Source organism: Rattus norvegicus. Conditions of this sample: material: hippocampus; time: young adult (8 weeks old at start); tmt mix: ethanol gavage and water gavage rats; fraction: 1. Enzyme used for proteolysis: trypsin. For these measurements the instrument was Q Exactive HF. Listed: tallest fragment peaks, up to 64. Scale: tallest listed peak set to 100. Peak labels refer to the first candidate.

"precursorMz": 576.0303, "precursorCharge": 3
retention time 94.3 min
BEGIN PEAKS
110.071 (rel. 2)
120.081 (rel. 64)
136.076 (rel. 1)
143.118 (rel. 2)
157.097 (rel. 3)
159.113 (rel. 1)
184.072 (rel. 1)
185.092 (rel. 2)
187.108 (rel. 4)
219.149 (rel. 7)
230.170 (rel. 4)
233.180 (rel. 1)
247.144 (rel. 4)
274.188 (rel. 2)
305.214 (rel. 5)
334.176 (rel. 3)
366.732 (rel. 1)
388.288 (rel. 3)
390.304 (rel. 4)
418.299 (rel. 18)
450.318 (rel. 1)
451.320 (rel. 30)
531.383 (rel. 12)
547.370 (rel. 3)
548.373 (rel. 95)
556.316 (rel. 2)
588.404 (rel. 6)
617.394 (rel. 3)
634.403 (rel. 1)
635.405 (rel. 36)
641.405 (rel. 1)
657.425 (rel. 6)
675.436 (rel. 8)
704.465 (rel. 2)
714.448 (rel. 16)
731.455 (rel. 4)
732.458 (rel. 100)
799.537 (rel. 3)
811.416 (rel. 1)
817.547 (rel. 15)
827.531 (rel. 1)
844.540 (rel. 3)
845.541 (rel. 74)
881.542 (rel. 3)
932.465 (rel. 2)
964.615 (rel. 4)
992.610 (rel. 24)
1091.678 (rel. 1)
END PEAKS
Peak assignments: 451.320 y1+ +K(tmtpro), 548.373 y2+ +P, 635.405 y3+ +S, 881.542 y5+ +FV, 418.299 b1+ +(tmtpro)-I, 531.383 b2+ +I, 588.404 b3+ +G, 675.436 b4+ +S, 732.458 b5+ +G, 845.541 b6+ +I, 992.610 b7+ +F, 1091.678 b8+ +V, 617.394 y3-H2O+, 657.425 b4-H2O+, 714.448 b5-H2O+, 827.531 b6-H2O+, 390.304 a1+, 704.465 a5+, 817.547 a6+, 964.615 a7+, 157.097 internal-SP-CO, 159.113 internal-VS-CO, 185.092 internal-SP, 187.108 internal-VS, 219.149 internal-FV-CO, 247.144 internal-FV, 334.176 internal-FVS, 120.081 immonium F, 305.214 cleaved tag
Proposed sequence: (tmtpro)-IIGSGIFVSPK(tmtpro), high
Modifications: a TMTpro tag on the N-terminus and a TMTpro tag on K11; Elemental formula: C69[13C]14H138N14[15N]4O20; Protein: Large neutral amino acids transporter small subunit 2 (Slc7a8, Q9WVR6); Position in protein: 54-64; Organism: Rattus norvegicus; Observed mass: 1725.069 Da